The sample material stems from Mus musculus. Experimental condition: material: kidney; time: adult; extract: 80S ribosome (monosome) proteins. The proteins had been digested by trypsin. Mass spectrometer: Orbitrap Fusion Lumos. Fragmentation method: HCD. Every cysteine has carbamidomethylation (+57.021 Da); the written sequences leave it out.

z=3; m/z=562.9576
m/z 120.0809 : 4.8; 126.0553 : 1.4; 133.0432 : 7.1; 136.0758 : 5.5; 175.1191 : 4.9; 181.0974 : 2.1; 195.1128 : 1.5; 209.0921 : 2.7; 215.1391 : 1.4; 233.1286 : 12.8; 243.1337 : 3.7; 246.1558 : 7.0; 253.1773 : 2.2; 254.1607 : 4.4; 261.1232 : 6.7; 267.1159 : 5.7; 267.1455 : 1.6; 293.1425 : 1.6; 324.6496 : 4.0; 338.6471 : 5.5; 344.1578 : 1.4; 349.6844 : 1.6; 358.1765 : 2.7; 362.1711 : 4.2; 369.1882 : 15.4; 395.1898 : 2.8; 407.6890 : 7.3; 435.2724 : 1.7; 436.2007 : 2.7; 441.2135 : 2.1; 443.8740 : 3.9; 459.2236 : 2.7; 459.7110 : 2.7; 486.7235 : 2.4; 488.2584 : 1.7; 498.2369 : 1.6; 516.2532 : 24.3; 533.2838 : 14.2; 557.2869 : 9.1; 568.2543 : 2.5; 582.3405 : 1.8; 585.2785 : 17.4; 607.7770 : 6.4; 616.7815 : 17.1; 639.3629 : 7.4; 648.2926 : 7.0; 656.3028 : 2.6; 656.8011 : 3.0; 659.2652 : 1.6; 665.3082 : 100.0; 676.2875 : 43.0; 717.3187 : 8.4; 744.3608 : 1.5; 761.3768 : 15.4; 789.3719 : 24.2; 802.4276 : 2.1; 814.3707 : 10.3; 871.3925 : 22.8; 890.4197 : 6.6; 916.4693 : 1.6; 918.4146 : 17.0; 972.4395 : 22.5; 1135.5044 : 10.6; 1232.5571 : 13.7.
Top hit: LSKQEGQNYGFFLR, probability 90%
PTMs: none
Formula: C77H115N21O22
Matched intensity: 7%
Cleavages seen: 6 of 13
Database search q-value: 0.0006
From protein: Na(+)/H(+) exchange regulatory cofactor NHE-RF3 (Pdzk1, Q9JIL4)
Position in protein: 12-25
Species: Mus musculus
Observed mass: 1685.851 Da
Interpreted peaks: 175.1191 y1, 435.2724 y3, 582.3405 y4, 639.3629 y5, 802.4276 y6, 916.4693 y7, 557.2869 parent-NH3 3+, 120.0809 imm F, 136.0758 imm Y